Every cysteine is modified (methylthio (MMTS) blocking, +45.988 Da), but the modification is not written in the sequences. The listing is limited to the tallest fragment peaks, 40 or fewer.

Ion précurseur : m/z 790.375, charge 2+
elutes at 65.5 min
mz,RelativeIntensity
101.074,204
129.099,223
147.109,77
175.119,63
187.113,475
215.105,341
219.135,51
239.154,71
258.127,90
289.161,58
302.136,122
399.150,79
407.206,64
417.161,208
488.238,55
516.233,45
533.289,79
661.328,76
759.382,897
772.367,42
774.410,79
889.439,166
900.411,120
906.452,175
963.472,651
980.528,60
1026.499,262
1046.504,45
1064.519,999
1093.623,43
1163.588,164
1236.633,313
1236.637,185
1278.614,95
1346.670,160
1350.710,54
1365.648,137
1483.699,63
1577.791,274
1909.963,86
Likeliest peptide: DVSDVTGFPEMLGGR, 99%
PTMs: none; Chemical formula: C67H106N18O24S; Theoretical neutral mass: 1578.7348 Da; Bond coverage: 10 of 14; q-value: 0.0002; Precursor neutral mass: 1578.735 Da
Peak labels: 175.119: y1, 289.161: y3, 533.289: y5, 759.382: y7, 906.452: y8, 963.472: y9, 1064.519: y10, 1163.588: y11, 1278.614: y12, 1365.648: y13, 215.105: b2, 302.136: b3, 417.161: b4, 516.233: b5, 1046.504: y10-H2O, 399.150: b4-H2O, 900.411: b9-H2O, 488.238: a5

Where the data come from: Sample from Acipenser baerii. The proteins were cleaved with trypsin. Run on Orbitrap Exploris 480.